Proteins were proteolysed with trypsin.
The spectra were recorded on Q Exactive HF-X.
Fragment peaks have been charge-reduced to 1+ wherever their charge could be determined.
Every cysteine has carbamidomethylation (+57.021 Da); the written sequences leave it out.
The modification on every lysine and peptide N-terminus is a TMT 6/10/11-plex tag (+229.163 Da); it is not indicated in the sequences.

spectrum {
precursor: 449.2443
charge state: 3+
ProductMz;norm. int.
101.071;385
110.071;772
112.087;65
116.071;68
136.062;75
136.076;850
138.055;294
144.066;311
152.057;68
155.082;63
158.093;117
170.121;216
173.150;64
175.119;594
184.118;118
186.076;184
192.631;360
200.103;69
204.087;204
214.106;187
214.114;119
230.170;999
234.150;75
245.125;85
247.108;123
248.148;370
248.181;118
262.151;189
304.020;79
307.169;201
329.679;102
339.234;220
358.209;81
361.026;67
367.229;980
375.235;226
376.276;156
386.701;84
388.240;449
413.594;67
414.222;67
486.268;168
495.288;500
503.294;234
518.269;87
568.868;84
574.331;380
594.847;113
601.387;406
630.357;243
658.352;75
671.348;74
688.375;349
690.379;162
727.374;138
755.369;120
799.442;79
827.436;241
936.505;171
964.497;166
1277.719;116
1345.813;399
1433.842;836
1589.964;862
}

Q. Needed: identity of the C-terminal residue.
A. The residue is arginine (R).

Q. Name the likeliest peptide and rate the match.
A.
  HQYNAQLSR (very strong, 99%)

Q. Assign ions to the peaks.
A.
cleaved tag: 230.170
b1: 367.229
Y immonium: 136.076
H immonium: 110.071
y1: 175.119
b2: 495.288
Q immonium: 101.071
y5: 574.331
b2++: 248.148
y6: 688.375
a3: 630.357
y4: 503.294
y3: 375.235
a1: 339.234
y2: 262.151
y4-NH3: 486.268
b4-NH3: 755.369
b1++: 184.118
y1-NH3: 158.093
b3++: 329.679
y2-NH3: 245.125
b4++: 386.701
y3-NH3: 358.209
b3: 658.352
y6-NH3: 671.348
int AQ: 200.103
R-NH3 immonium: 112.087

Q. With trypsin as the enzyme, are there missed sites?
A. Missed sites: 0.

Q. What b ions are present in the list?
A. b1, b2, b3 and b4.